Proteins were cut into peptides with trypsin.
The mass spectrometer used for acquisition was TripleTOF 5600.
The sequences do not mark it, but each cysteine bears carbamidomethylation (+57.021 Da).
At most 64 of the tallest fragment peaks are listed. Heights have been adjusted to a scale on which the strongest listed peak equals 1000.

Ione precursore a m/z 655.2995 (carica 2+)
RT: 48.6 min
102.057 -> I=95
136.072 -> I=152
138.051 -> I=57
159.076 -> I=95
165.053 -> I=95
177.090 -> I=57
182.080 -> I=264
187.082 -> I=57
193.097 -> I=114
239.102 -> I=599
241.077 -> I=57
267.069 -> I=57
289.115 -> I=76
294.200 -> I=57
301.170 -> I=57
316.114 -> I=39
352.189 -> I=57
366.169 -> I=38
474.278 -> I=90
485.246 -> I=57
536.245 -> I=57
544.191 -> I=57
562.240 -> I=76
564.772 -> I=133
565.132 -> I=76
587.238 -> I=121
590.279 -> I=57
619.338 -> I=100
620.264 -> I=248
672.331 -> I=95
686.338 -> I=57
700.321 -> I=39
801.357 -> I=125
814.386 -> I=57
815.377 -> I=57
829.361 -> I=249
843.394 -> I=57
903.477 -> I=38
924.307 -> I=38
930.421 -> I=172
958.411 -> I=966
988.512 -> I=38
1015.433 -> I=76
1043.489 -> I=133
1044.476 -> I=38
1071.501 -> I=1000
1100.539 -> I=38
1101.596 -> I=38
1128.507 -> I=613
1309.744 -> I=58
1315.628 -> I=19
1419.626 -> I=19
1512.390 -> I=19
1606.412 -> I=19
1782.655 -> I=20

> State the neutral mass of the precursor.
1308.584 Da; that is (m/z − 1.00728) times 2.

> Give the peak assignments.
182.080 = y1; 239.102 = y2; 352.189 = y3; 316.114 = b3; 587.238 = b5; 700.321 = b6; 829.361 = b7; 958.411 = b8; 1071.501 = b9; 536.245 = b9 2+; 1128.507 = b10; 564.772 = b10 2+; 159.076 = a2; 672.331 = a6; 1043.489 = a9

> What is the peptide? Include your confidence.
DAEDRLEELGY (99%)

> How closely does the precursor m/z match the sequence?
Compared with the calculated m/z (655.2990), the error amounts to +0.8 ppm.

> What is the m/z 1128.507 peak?
The peak at m/z 1128.507 comes from b10, that is, the first 10 residues (DAEDRLEELG), charge 1+.

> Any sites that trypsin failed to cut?
n = 1; after R5.

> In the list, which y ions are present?
y1, y2 and y3.